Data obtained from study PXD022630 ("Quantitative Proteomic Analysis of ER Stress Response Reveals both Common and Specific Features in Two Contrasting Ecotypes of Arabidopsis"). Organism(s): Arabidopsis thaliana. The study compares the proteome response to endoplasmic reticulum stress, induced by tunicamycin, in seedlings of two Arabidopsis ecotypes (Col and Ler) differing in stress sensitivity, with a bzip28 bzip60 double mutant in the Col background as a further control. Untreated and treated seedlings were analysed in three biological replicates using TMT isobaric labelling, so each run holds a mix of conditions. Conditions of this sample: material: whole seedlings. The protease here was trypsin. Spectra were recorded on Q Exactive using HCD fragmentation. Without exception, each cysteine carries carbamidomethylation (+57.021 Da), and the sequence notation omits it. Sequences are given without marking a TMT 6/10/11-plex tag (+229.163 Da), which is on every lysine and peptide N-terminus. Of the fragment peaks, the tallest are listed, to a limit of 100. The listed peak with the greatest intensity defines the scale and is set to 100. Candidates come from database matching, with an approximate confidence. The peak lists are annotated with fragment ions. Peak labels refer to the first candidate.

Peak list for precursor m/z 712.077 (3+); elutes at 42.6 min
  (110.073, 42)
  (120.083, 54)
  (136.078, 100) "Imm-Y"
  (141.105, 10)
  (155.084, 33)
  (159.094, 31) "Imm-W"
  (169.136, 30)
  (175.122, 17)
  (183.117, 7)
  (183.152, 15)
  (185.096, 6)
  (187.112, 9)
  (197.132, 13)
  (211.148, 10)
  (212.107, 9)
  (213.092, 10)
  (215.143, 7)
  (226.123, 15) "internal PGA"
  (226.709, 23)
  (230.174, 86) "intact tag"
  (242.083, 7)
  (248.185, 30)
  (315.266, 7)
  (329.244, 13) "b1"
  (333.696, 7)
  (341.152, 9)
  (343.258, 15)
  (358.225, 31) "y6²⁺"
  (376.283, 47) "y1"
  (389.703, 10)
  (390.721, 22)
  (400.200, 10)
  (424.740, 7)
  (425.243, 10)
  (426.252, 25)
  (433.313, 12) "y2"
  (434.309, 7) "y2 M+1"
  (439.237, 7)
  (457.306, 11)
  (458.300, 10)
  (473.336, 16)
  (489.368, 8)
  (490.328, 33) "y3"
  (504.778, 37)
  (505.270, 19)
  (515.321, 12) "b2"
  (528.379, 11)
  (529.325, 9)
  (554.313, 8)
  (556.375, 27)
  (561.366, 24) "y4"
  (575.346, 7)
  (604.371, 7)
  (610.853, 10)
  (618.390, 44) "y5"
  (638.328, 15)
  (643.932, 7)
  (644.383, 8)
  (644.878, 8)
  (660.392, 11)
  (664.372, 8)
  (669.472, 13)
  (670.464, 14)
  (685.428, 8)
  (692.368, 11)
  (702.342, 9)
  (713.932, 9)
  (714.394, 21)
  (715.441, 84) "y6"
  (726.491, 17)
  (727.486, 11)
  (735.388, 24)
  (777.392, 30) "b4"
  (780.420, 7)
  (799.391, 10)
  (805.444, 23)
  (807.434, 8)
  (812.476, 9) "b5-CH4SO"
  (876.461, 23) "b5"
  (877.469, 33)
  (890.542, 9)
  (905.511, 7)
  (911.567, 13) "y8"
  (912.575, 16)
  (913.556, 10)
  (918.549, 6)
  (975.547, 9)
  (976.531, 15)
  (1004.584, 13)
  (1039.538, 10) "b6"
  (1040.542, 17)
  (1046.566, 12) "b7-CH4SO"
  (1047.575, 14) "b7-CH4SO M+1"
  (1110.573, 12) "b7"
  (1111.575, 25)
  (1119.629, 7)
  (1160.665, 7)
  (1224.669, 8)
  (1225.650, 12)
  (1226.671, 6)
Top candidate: VWM(ox)DVYALPVPGAGGK, near certain, 99%
Mods: oxidation on M3
Formula: C94[13C]8H158N20[15N]2O25S
Calculated monoisotopic mass: 2133.1698 Da
Matched intensity: 38%
Bond coverage: 13 of 15
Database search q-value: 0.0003
Neutral mass: 2133.209 Da
Order taken from the database: M3-D4, P9-V10